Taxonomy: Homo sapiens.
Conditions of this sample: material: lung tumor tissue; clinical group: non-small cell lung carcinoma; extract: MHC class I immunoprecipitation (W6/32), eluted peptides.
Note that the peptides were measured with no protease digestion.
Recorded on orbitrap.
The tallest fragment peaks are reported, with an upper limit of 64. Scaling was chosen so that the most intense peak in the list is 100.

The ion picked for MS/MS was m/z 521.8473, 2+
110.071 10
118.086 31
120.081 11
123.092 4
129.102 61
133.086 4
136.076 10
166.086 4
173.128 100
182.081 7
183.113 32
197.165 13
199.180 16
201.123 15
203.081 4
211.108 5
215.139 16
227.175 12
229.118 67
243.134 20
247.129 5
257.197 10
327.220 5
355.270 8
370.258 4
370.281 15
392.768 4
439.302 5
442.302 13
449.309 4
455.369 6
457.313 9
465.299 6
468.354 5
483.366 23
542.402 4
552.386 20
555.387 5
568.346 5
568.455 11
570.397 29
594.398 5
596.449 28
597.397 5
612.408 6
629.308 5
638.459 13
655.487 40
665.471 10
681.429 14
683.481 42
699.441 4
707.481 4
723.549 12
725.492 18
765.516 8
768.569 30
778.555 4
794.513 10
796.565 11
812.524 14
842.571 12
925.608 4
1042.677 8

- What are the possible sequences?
  - SLKKLILEV - 99%

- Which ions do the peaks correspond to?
  a2: 173.128
y2-18: 229.118
b6: 683.481
a6: 655.487
b2-18: 183.113
y1: 118.086
a7: 768.569
b5: 570.397
internal LKKL: 483.366
internal LE: 243.134
b5-18: 552.386
internal LI-28: 199.180
internal LE-28: 215.139
b2: 201.123
internal LKK: 370.281
internal LI: 227.175
y7: 842.571
b7: 796.565
internal KK: 257.197
b6-18: 665.471
b4: 457.313
internal KLI: 355.270
b4-18: 439.302
y2: 247.129
internal KLIL: 468.354
b8: 925.608
b7-18: 778.555
a5: 542.402

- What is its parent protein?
  E3 ubiquitin-protein ligase TRIM4 (TRIM4, Q9C037), residues 245 to 253.

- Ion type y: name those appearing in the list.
  y1, y2 and y7.